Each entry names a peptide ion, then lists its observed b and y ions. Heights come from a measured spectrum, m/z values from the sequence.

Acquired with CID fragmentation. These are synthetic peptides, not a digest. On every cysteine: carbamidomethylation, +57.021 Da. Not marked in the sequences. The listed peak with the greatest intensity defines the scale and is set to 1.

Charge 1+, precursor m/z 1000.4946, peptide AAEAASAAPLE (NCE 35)
{343.161, 0.03} b4
{358.197, 0.05} y3
{414.198, 0.03} b5
{429.234, 0.15} y4
{500.271, 0.02} y5
{501.230, 0.05} b6
{572.267, 0.24} b7
{587.304, 0.04} y6
{643.305, 1.00} b8
{658.341, 0.03} y7
{729.378, 0.02} y8
{740.357, 0.03} b9
{853.441, 0.19} b10
{858.420, 0.02} y9

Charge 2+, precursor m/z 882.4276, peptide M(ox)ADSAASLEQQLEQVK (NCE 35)
{334.107, 0.08} b3
{374.240, 0.16} y3
{421.139, 0.07} b4
{492.176, 0.12} b5
{501.267, 0.01} y8^2
{503.282, 0.42} y4
{563.213, 0.25} b6
{616.366, 0.32} y5
{636.843, 0.02} y11^2
{650.245, 0.14} b7
{672.362, 0.01} y12^2
{715.878, 0.01} y13^2
{744.425, 0.28} y6
{763.329, 0.33} b8
{773.391, 0.02} y14^2
{808.910, 0.01} y15^2
{872.484, 0.36} y7
{892.372, 0.08} b9
{1001.526, 0.87} y8
{1020.430, 0.14} b10
{1114.610, 0.42} y9
{1148.489, 0.18} b11
{1201.642, 1.00} y10
{1261.573, 0.30} b12
{1272.679, 0.58} y11
{1343.717, 0.13} y12
{1390.615, 0.25} b13
{1430.749, 0.14} y13
{1518.674, 0.16} b14
{1545.776, 0.06} y14
{1617.742, 0.29} b15

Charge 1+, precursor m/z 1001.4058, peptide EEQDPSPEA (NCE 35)
{316.150, 0.33} y3
{403.182, 0.06} y4
{500.235, 1.00} y5
{502.178, 0.07} b4
{599.231, 0.02} b5
{615.262, 0.28} y6
{686.263, 0.61} b6
{743.321, 0.22} y7
{783.316, 0.03} b7
{912.358, 0.72} b8

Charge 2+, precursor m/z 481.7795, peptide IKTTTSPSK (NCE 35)
{242.186, 0.21} b2
{331.198, 0.04} y3
{343.234, 0.04} b3
{408.727, 0.01} b8^2
{418.230, 0.05} y4
{425.237, 0.23} y8^2
{444.282, 0.02} b4
{519.277, 0.04} y5
{545.329, 0.02} b5
{620.325, 0.16} y6
{632.361, 0.02} b6
{721.373, 1.00} y7
{816.446, 0.03} b8
{849.468, 0.02} y8